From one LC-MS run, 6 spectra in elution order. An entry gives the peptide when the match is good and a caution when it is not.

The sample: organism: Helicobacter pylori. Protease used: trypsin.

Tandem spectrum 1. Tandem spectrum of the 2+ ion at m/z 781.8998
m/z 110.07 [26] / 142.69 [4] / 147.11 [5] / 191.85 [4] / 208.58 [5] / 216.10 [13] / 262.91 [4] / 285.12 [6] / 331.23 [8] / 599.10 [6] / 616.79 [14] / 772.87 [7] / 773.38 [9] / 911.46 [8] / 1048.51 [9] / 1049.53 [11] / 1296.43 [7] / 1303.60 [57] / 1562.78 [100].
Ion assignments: immonium H = 110.07, y1 = 147.11, b2 = 216.10, b3-H2O = 285.12, y3 = 331.23, b10²⁺ = 616.79, y7 = 911.46, y8 = 1048.51, b11 = 1303.60, p = 1562.78
Best hit: NTSIVHH(cam)QEEALK
Probability correct: 50%
Close rivals: NTSIVHHQEE(cam)ALK 10%; NTSIVHHQE(cam)EALK 10%
Same sequence; the site is what is uncertain.
Observed mass: 1561.785 Da

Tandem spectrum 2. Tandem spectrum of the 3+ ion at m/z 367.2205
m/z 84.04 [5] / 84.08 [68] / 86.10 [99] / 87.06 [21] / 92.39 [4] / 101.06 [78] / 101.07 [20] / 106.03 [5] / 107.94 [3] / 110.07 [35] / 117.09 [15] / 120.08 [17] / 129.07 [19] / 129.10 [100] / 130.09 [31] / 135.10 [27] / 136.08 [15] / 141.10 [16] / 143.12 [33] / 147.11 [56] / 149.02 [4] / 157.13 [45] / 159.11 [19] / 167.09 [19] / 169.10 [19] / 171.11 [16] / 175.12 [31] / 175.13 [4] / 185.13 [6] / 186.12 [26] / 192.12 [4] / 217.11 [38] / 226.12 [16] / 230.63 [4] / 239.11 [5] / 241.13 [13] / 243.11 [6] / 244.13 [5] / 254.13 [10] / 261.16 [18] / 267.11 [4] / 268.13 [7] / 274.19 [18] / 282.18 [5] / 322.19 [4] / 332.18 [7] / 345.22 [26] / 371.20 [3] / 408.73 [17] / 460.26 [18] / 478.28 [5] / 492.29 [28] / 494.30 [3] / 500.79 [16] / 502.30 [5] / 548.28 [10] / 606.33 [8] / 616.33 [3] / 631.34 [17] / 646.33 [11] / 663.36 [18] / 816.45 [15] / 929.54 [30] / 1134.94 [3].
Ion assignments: immonium E-H2O = 84.04, immonium K-NH3 = 84.08, immonium L/I = 86.10, immonium N = 87.06, immonium Q = 101.07, y1-H2O = 129.10, y1-NH3 = 130.09, a2 = 143.12, y1 = 147.11, b2 = 171.11, y2-NH3 = 244.13, y2 = 261.16, y6²⁺ = 408.73, y8²⁺ = 500.79, y4 = 502.30, y5 = 631.34, y6 = 816.45, y7 = 929.54
Best hit: VALK(cam)EQLNK
Probability correct: 75%
Close rivals: none
Observed mass: 1098.640 Da

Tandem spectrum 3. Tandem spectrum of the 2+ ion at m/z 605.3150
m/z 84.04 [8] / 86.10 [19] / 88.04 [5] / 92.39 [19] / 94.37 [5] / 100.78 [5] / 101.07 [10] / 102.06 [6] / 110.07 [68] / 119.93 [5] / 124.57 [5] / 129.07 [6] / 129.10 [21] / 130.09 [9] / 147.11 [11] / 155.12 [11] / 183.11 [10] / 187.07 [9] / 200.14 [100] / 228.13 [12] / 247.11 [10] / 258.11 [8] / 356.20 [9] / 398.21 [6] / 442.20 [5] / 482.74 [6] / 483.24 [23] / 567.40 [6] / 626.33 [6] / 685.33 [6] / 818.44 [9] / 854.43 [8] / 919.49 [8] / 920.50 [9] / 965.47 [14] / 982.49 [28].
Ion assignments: immonium E-H2O = 84.04, immonium L/I = 86.10, immonium Q = 101.07, immonium E = 102.06, immonium H = 110.07, y1-H2O = 129.10, y1-NH3 = 130.09, y1 = 147.11, a2 = 200.14, b2 = 228.13, QE internal = 258.11, b3 = 356.20, y3 = 398.21, y8-H2O²⁺ = 482.74, y8-NH3²⁺ = 483.24, y5 = 626.33, y7 = 854.43, y8-NH3 = 965.47, y8 = 982.49
Best hit: NIQEVEVGH(cam)K
Probability correct: 75%
Close rivals: none
Observed mass: 1208.615 Da

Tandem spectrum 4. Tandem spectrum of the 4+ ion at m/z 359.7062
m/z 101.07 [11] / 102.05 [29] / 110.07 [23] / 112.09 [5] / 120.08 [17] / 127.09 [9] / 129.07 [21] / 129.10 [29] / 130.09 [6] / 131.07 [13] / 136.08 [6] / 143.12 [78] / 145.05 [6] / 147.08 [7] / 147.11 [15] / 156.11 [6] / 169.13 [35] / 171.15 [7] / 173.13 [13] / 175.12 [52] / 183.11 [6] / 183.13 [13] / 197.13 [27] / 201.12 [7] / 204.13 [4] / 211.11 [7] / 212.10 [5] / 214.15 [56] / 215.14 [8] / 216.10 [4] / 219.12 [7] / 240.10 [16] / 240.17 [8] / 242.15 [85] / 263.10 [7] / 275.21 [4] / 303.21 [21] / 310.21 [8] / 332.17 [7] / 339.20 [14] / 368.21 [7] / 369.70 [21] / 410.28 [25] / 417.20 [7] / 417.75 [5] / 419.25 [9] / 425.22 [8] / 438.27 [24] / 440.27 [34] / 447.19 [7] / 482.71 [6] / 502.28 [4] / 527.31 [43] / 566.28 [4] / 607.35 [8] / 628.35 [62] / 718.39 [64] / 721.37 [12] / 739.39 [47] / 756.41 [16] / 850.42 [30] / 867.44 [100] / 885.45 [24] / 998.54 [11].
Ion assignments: immonium Q = 101.07, immonium E = 102.05, immonium H = 110.07, immonium R-NH3 = 112.09, a1 = 143.12, PV-CO internal = 169.13, y1 = 175.12, PV internal = 197.13, a2 = 214.15, b2 = 242.15, y2 = 303.21, PVI internal = 310.21, b3 = 339.20, y6-H2O²⁺ = 369.70, a4 = 410.28, b4 = 438.27, y3 = 440.27, y4 = 527.31, y5 = 628.35, y6-NH3 = 739.39, y6 = 756.41, y7-H2O = 867.44, y7 = 885.45, y8 = 998.54
Best hit: (cam)-IAPVIEQTSHKR
Probability correct: 75%
Close rivals: none
Observed mass: 1434.796 Da

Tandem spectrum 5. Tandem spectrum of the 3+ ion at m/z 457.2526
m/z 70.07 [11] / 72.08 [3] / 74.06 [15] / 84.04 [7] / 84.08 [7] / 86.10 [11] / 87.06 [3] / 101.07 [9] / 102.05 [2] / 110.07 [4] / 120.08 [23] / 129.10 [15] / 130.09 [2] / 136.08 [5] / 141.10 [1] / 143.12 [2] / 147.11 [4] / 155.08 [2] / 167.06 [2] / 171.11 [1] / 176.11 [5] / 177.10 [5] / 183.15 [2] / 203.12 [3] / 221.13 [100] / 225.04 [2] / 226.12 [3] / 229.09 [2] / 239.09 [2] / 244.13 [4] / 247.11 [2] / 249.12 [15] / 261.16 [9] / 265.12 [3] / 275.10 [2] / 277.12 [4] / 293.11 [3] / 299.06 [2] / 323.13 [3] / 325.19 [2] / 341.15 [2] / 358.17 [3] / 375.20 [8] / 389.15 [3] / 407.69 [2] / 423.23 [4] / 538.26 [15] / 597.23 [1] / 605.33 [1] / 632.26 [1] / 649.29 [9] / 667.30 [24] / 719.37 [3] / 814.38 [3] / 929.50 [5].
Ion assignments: immonium P = 70.07, y1²⁺ = 74.06, immonium E-H2O = 84.04, immonium K-NH3 = 84.08, immonium L/I = 86.10, immonium N = 87.06, a1 = 101.07, immonium E = 102.05, y1-H2O = 129.10, y1-NH3 = 130.09, y1 = 147.11, b5-H2O = 423.23, y5 = 605.33, y6 = 719.37, y8 = 929.50
Best hit: QAGLAPLNSK(cam)GEK
Probability correct: 30%
Close rivals: QAGLAPLNSKGE(cam)K 10%
Same sequence; the site is what is uncertain.
Observed mass: 1368.736 Da

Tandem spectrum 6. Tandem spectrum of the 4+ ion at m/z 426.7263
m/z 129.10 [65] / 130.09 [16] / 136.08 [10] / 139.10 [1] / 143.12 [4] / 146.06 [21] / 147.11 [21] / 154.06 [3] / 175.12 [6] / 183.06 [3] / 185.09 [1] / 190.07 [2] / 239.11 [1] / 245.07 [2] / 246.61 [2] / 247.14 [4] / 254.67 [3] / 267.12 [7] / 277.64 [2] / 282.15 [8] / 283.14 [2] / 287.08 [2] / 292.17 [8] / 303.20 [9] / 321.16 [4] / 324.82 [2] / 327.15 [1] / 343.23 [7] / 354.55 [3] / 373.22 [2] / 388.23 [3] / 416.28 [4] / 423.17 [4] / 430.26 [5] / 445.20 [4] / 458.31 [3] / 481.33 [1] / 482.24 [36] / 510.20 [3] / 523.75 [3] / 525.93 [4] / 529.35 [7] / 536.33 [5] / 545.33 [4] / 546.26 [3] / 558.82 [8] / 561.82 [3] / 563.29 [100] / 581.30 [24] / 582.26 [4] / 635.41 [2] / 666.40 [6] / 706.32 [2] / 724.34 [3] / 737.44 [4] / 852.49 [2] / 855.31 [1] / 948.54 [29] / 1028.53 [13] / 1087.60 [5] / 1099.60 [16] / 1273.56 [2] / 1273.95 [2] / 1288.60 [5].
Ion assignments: y1-H2O = 129.10, y1-NH3 = 130.09, y1 = 147.11, y3 = 303.20, b6²⁺ = 327.15, y4 = 416.28, b4 = 445.20, b10²⁺ = 523.75, y5 = 545.33, y11²⁺ = 561.82, b5 = 582.26, b7-H2O = 706.32, b7 = 724.34, y8 = 852.49, b12 = 1288.60
Best hit: (cam)-KGSDHAAQHGIELGVK
Probability correct: 50%
Close rivals: KGSD(cam)HAAQHGIELGVK 10%; K(cam)GSDHAAQHGIELGVK 5%; KGSDH(cam)AAQHGIELGVK 5%
Same sequence; the site is what is uncertain.
Observed mass: 1702.876 Da